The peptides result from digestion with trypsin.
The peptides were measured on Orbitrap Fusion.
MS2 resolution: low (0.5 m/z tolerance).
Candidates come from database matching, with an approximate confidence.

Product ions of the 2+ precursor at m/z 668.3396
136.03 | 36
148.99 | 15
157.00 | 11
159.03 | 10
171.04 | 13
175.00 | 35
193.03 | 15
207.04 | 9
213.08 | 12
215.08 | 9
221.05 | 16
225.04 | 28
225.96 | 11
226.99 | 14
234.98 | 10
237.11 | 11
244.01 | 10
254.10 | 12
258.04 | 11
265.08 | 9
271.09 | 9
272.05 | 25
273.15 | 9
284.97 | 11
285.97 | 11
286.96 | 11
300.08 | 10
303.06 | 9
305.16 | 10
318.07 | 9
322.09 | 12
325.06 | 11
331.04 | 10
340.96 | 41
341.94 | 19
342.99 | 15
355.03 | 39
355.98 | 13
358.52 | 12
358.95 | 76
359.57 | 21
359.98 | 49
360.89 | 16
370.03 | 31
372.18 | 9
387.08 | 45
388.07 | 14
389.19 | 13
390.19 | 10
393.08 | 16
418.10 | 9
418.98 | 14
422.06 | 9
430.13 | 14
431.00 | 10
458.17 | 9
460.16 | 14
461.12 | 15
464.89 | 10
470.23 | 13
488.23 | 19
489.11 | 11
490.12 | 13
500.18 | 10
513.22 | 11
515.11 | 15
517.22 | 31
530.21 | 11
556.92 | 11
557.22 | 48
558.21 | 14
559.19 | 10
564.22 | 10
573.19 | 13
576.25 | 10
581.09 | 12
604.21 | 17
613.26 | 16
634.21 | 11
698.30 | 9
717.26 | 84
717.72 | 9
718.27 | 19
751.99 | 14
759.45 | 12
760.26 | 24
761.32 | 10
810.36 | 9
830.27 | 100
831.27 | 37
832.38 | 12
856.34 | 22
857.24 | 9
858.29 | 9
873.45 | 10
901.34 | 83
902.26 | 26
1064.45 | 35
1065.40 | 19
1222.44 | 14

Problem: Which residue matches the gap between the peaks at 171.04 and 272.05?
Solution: They sit 101.01 apart, and that matches threonine (T) (residue mass 101.05).

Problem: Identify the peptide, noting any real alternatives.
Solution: LGTYALC(+57.02)GLPDR
Conf.: almost certain

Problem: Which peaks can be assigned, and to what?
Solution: 136.03 Imm-Y, 157.00 y1-H2O, 171.04 b2, 175.00 y1, 244.01 a3, 254.10 b3-H2O, 272.05 b3, 358.95 y6 2+, 370.03 y3-NH3, 387.08 y3, 388.07 y3 M+1, 488.23 b5-H2O, 500.18 y4, 557.22 y5, 558.21 y5 M+1, 717.26 y6, 830.27 y7, 831.27 y7 M+1, 901.34 y8, 902.26 y8 M+1, 1064.45 y9, 1065.40 y9 M+1, 1222.44 y11

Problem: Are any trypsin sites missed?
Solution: None present.

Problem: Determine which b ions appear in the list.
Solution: b2 and b3.